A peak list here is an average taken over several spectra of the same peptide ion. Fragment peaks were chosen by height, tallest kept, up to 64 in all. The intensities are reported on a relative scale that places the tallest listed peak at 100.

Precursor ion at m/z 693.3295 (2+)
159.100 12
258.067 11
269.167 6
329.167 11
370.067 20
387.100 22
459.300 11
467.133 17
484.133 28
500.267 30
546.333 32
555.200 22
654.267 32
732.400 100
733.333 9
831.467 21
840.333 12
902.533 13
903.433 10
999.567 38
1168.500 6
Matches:
1) C(pyrocam)NEPAVWSQLAK [99%]
Bonds covered: 7 of 11
From protein: Clathrin heavy chain 1 (Cltc, P11442)
Residues: 1102-1113
Taxon: Rattus norvegicus
Annotation: 370.07 = b3-17 | 387.10 = b3 | 459.30 = y4 | 467.13 = b4-17 | 484.13 = b4 | 500.27 = y9^2 | 546.33 = y5 | 555.20 = b5 | 654.27 = b6 | 732.40 = y6 | 831.47 = y7 | 840.33 = b7 | 902.53 = y8 | 999.57 = y9 | 1168.50 = b10

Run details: Sampled organism(s): Rattus norvegicus. Fragmentation = CID.